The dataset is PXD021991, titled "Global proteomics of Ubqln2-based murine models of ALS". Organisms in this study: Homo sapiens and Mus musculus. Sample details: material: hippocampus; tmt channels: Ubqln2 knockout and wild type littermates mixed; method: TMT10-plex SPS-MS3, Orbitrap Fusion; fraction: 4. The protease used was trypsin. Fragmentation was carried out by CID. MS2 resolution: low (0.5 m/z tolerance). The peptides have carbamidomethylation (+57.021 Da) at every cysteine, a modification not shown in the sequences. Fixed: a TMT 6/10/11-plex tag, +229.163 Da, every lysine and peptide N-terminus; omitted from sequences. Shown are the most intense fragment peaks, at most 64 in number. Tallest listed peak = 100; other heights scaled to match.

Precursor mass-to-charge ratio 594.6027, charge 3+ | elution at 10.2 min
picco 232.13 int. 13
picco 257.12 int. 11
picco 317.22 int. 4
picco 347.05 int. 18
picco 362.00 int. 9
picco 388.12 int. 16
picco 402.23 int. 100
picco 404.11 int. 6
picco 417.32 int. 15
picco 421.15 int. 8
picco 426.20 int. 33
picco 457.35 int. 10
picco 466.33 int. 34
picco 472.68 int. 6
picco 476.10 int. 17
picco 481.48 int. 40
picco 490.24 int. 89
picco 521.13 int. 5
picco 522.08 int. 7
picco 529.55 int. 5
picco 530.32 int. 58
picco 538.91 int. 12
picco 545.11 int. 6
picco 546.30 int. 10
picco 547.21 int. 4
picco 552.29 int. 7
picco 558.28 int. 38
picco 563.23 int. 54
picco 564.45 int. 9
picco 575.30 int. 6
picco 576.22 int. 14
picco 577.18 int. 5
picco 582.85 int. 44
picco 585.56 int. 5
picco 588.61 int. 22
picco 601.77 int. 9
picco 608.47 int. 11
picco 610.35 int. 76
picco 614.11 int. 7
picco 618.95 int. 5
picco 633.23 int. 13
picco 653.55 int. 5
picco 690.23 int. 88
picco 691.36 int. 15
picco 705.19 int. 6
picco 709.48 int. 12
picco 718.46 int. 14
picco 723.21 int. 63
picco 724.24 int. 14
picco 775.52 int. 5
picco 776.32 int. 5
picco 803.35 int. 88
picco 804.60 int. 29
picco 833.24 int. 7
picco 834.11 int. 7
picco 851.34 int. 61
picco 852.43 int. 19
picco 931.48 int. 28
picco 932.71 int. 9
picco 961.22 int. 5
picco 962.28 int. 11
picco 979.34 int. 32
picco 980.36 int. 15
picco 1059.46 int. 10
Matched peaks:
232.13 → y2
317.22 → b1
347.05 → y3
362.00 → y6++
417.32 → y7-H2O++
426.20 → y7++
457.35 → b7-H2O++
466.33 → b7++
476.10 → y4
490.24 → y8++
530.32 → b8++
545.11 → y5-H2O
546.30 → b3
547.21 → b3 M+1
563.23 → y5
575.30 → y10++
588.61 → parent-H2O+++
610.35 → b9++
618.95 → y11++
633.23 → b4
690.23 → b5
691.36 → b5 M+1
705.19 → y6-H2O
709.48 → b11-H2O++
718.46 → b11++
723.21 → y6
724.24 → y6 M+1
803.35 → b6
833.24 → y7-H2O
851.34 → y7
852.43 → y7 M+1
931.48 → b7
962.28 → y8-NH3
979.34 → y8
980.36 → y8 M+1
1059.46 → b8
Ranked matches: {"SNDSGIQQCSEDGR": "99%"}
Modified residues: only the fixed ones
Share of listed intensity explained: 70%
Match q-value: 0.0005
Protein: Arf-GAP with coiled-coil, ANK repeat and PH domain-containing protein 2 (Acap2, Q6ZQK5)
Location: 552-565
Species: Mus musculus
Measured neutral mass: 1780.786 Da
Order not fixed by the main ion series: N2-D3, G13-R14